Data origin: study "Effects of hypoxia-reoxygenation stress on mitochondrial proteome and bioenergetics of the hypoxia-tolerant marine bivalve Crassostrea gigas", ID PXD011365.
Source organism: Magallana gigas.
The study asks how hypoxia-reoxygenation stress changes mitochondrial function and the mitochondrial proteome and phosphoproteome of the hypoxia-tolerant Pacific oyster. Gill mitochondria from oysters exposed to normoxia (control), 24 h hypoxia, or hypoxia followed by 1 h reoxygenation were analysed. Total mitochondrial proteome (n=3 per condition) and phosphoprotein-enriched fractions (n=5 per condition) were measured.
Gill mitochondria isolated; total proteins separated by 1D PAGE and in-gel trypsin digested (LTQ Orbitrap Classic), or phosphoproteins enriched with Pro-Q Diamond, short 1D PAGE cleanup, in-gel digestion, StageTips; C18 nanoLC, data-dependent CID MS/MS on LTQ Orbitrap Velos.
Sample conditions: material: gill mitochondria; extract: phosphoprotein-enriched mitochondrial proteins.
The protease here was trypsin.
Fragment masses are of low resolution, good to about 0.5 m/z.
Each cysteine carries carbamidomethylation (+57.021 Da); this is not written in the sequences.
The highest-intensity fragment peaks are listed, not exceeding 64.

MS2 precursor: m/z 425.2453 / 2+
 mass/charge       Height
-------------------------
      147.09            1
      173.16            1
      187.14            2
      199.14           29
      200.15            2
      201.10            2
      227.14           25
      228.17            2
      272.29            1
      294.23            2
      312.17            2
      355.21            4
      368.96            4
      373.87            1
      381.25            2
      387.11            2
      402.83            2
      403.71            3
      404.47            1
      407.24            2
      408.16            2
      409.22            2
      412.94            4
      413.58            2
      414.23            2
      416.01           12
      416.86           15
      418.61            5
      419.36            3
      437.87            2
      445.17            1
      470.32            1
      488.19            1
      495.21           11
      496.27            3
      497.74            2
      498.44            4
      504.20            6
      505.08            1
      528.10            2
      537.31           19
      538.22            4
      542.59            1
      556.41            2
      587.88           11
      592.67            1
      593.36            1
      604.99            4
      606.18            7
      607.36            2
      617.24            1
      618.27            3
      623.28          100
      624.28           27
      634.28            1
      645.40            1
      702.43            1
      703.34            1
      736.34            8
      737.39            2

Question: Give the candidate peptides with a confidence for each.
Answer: LLQNSFK (99%)

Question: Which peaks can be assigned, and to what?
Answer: y5 623.28 | a2 199.14 | y5 iso1 624.28 | b2 227.14 | parent-H2O^2 416.01 | y4 495.21 | y6 736.34 | y5-NH3 606.18 | b3 355.21 | y4 iso1 496.27 | y6 iso1 737.39 | y5^2 312.17 | y5-NH3 iso1 607.36

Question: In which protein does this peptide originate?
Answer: Microtubule-associated protein RP/EB family member 3 (CGI_10003169, K1QJL6), residues 137 to 143; the same sequence is also encoded elsewhere (other genes: 3).

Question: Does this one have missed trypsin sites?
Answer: Missed cleavages: none.